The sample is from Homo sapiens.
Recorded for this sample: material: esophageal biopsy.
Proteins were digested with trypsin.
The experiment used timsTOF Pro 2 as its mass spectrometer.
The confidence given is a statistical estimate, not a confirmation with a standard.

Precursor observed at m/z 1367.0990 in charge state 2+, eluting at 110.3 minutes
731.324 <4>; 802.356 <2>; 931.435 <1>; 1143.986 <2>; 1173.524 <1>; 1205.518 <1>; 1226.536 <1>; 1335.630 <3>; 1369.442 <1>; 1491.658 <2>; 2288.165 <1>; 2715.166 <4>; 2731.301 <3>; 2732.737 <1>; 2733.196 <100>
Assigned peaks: y6 731.324 | y7 802.356 | y11 1205.518 | b11-NH3 1226.536 | parent 2733.196
Match: FGQDFSTFLEAGVEM[Oxidation]AGQAPSQEDR
Match probability: 0.60
Precursor neutral mass: 2732.183 Da